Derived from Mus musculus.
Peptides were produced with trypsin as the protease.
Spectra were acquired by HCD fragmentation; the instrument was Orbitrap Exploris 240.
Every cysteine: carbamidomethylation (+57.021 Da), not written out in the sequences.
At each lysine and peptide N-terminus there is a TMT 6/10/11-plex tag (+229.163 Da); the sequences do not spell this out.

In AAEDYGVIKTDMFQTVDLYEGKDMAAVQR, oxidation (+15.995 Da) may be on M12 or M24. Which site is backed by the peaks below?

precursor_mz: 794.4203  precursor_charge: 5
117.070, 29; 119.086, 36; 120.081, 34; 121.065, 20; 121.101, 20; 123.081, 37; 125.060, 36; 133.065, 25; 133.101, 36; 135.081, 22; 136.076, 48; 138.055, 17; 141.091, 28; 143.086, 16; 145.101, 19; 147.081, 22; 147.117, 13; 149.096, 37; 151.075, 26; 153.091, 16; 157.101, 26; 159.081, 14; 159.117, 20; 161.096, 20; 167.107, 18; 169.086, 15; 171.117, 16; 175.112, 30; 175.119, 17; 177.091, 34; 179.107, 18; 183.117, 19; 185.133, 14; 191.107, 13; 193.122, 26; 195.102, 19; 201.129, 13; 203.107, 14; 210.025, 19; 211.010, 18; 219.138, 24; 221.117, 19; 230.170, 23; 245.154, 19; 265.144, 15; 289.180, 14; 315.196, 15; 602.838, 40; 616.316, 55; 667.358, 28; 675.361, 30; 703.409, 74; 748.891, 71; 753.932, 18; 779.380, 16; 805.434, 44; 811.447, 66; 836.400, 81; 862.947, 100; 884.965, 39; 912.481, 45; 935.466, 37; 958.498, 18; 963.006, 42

y11^2+ at 748.891, y13^2+ at 862.947 and y14^2+ at 912.481 can be matched with the modification on M12, but not with it on M24. With the modification at M12, the peptide reads AAEDYGVIKTDM(ox)FQTVDLYEGKDMAAVQR.

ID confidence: near certain, 99%
Matched peaks: {"y1": 175.12, "y6": 675.36, "y9^2+": 602.84, "y10^2+": 667.36, "y11^2+": 748.89, "y12^2+": 805.43, "y13^2+": 862.95, "y14^2+": 912.48, "y15^2+": 963.01, "b4": 616.32, "b5": 779.38, "b6": 836.40, "b7": 935.47, "b9^2+": 703.41, "b10^2+": 753.93, "b11^2+": 811.45, "b12^2+": 884.97, "b13^2+": 958.50, "imm F": 120.08, "imm Y": 136.08, "whole tag": 230.17}